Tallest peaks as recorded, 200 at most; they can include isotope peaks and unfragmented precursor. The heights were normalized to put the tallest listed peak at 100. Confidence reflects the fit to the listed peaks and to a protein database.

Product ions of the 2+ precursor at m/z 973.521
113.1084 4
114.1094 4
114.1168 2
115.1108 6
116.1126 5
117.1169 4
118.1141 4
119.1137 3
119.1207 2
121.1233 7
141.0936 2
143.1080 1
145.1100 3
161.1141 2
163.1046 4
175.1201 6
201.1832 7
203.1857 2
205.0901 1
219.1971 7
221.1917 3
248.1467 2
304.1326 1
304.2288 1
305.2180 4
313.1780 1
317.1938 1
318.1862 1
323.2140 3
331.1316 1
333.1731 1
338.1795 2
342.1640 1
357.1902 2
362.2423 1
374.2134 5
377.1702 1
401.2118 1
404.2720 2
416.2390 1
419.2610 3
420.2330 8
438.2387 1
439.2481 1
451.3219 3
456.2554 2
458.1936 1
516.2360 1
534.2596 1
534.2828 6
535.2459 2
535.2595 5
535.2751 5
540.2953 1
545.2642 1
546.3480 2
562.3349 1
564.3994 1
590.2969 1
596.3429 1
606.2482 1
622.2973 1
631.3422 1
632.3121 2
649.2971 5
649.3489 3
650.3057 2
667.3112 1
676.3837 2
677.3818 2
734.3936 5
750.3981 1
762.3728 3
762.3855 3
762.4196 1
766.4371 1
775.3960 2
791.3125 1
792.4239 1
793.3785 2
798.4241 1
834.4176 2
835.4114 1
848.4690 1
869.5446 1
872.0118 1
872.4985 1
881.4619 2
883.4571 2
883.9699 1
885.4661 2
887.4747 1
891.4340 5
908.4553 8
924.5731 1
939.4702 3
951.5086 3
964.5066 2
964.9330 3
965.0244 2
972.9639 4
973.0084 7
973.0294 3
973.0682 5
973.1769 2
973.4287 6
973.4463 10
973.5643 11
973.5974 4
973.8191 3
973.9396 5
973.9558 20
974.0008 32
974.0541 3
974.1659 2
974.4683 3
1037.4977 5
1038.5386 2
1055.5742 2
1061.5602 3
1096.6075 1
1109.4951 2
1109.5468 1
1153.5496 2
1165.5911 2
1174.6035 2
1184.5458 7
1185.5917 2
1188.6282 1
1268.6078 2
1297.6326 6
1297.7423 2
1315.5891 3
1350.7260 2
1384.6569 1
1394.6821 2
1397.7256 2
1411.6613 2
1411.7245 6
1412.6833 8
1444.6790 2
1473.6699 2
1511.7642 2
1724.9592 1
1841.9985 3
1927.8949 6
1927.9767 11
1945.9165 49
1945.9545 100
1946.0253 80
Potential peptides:
#1 [+304.2054]-NDDLEAVLQSTPPSR, probability 90%
Chemical formula: C75[13C]7H136N23[15N]O30 | Theoretical neutral mass: 1945.0059 Da | Share of listed intensity explained: 12% | Observed mass: 1945.027 Da | Stretches of unproven order: A6-V7, Q9-T11, P12-S14
Ion assignments: [(113.1084, "reporter"), (114.1094, "reporter"), (114.1168, "reporter"), (115.1108, "reporter"), (116.1126, "reporter"), (117.1169, "reporter"), (118.1141, "reporter"), (119.1137, "reporter"), (119.1207, "reporter"), (175.1201, "y1"), (419.2610, "b1"), (438.2387, "y4-18"), (456.2554, "y4"), (534.2828, "b2"), (649.2971, "b3"), (649.3489, "y12^2"), (650.3057, "b3 isotope"), (734.3936, "a4"), (762.3855, "b4"), (885.4661, "y8"), (891.4340, "b5"), (964.5066, "parent-18^2"), (1038.5386, "y10-17"), (1055.5742, "y10"), (1061.5602, "b7"), (1174.6035, "b8")]

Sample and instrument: The analysed material came from Arachis hypogaea. The sample was digested using trypsin. Spectra were acquired on TripleTOF 5600.